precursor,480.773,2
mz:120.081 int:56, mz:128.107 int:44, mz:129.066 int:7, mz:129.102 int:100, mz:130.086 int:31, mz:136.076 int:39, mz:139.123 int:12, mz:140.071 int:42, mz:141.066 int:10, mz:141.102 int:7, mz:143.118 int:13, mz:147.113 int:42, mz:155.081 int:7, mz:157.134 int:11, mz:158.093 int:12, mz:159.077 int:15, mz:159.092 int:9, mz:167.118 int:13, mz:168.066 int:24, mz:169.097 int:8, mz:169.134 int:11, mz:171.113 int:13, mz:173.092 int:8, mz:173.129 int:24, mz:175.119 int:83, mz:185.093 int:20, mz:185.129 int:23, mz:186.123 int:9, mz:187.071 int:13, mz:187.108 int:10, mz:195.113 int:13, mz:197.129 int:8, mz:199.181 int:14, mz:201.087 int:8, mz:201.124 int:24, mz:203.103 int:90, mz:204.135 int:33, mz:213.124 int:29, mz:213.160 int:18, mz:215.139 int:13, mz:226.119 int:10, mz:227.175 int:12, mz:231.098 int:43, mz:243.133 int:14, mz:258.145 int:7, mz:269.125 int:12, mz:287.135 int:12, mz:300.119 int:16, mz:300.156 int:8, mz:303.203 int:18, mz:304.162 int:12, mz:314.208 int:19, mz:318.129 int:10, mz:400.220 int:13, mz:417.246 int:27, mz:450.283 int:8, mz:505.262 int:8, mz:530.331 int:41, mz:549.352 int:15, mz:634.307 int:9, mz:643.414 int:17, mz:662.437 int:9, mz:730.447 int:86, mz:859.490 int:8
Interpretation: TESLLLER
Match confidence: very strong
Also possible: none
PTMs: none
Molecular formula: C41H73N11O15
Explained intensity: 35%
Backbone bonds with an ion: 7 of 7
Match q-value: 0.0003
Protein match: Sigma-54 dependent transcriptional regulator, putative (TDE_2309, Q73KB0)
Location: 165-172
Taxon: Treponema denticola
Measured neutral mass: 959.531 Da
Order not fixed by the main ion series: none
What each peak is:
175.119: y1
304.162: y2
417.246: y3
530.331: y4
643.414: y5
730.447: y6
859.490: y7
231.098: b2
318.129: b3
158.093: y1-17
287.135: y2-17
400.220: y3-17
300.119: b3-18
203.103: a2
314.208: int(SLL)

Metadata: Sample organism: Treponema denticola ATCC 35405. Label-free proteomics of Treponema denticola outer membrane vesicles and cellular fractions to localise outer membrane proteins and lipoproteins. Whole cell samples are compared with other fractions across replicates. The digesting enzyme was trypsin. Run on Q Exactive, fragmented with HCD.